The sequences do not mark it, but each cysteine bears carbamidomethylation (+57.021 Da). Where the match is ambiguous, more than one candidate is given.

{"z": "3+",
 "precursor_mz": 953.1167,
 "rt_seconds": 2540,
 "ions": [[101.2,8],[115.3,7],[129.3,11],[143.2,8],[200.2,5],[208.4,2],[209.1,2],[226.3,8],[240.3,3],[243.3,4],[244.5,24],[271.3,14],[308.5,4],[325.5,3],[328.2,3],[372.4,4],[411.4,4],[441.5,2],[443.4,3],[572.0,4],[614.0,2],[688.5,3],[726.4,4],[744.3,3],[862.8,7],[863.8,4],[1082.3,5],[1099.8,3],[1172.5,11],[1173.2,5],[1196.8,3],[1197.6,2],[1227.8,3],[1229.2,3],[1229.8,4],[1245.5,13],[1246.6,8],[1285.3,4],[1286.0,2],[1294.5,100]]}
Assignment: AAQPPTETAESSQ[+0.9840]AEEEKDAVDEAKPK
ID confidence: tentative
Close rivals: AAQPPTETAESSQAEEEKDAVDEAKPK with an M+1 precursor, doubtful
The 1 Da shift has two readings: isotope or deamidation.
Observed mass: 2856.328 Da
Assignments under the best match:
- a2, 115.3
- y1-H2O, 129.3
- b2, 143.2
- y2-H2O, 226.3
- a3, 243.3
- y2, 244.5
- b3, 271.3
- y3, 372.4
- y4, 443.4
- y20(2+), 1082.3
- y11, 1229.8
- y23(2+), 1245.5
- y24-H2O(2+), 1285.3
- y24(2+), 1294.5

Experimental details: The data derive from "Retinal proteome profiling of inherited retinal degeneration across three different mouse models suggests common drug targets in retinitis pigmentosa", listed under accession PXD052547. The specimen is from Mus musculus. Sample conditions: material: retina; genotype: RhoP23H/WT heterozygous; health: retinitis pigmentosa model (autosomal dominant). Digestion protease: trypsin. Peptides were fragmented with HCD and the spectra were recorded on Orbitrap Fusion Lumos. Expect fragment mass errors of up to 0.5 m/z.